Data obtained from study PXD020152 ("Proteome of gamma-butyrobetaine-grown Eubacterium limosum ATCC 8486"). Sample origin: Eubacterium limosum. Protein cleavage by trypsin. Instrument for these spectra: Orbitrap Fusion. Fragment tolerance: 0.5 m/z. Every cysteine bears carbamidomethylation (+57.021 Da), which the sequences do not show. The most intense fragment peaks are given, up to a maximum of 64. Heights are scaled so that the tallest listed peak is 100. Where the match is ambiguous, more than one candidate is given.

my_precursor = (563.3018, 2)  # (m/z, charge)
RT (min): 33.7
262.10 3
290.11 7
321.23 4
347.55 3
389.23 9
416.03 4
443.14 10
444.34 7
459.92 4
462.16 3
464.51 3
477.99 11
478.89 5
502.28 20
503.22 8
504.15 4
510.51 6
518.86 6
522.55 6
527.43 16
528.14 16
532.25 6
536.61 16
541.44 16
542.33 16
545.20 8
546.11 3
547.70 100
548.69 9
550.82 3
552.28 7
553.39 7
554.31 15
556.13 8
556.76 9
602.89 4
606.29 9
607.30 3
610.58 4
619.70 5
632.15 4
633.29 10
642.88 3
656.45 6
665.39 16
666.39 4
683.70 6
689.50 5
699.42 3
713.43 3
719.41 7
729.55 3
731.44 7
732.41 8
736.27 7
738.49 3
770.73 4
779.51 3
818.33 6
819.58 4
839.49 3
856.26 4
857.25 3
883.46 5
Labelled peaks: y2 290.11; y3 389.23; y4 502.28; y5 665.39; y7 883.46; b4-18 443.14; b5-18 606.29; precursor-18^2 554.31; y4 M+1 503.22; b5-18 M+1 607.30; y5 M+1 666.39
Suggested sequence: ELFAYLVDR [very high]
Formula: C53H80N12O15; Bonds covered: 5 of 8; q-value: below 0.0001; Precursor neutral mass: 1124.589 Da; Order taken from the database: E1-L2, F3-A4, D8-R9